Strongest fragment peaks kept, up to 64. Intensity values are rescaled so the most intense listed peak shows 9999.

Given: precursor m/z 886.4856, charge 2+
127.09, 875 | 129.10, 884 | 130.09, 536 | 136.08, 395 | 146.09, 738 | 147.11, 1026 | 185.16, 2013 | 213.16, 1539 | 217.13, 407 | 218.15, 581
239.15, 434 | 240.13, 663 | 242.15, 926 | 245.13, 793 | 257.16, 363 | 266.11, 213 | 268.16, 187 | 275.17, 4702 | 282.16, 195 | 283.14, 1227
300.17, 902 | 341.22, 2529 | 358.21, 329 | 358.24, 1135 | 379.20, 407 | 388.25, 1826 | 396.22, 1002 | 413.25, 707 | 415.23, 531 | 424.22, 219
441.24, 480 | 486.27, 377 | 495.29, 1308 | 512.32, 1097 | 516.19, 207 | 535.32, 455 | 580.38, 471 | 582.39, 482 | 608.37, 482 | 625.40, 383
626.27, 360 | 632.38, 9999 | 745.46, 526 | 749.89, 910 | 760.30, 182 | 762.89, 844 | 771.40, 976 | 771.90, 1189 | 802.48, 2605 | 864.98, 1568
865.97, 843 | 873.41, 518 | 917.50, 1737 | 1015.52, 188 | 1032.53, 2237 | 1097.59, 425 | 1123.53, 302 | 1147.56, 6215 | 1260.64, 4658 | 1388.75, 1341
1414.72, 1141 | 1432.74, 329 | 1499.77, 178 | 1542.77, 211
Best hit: VLQK(+43.01)LDDDGLPFIGAK
Estimated probability: 80%
Next best: (+43.01)-VLQKLDDDGLPFIGAK, probability 20%
From protein: DNA-directed RNA polymerase I subunit RPA2 (POLR1B, Q9H9Y6)
Position in protein: 803-818
Measured neutral mass: 1770.957 Da
Fragment assignments, taking the likeliest candidate:
mz,ion
129.10,y1-H2O
130.09,y1-NH3
147.11,y1
185.16,a2
213.16,b2
217.13,internal-PF-CO
218.15,y2
242.15,internal-LQ
245.13,internal-PF
257.16,y3-H2O
268.16,internal-GLP
275.17,y3
300.17,internal-QK(+43.01)
341.22,b3
388.25,y4
413.25,internal-LQK(+43.01)
415.23,internal-GLPF
486.27,internal-PFIGA
495.29,b4-NH3
512.32,b4
535.32,y5
608.37,b5-NH3
625.40,b5
632.38,y6
745.46,y7
771.40,y14-H2O++
771.90,y14-NH3++
802.48,y8
917.50,y9
1032.53,y10
1147.56,y11
1260.64,y12
1414.72,y13-NH3
1542.77,y14-NH3

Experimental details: The biological source of the sample is Homo sapiens. The sample: strain: LoVo. The sample was digested using trypsin. How were the ions fragmented? By HCD.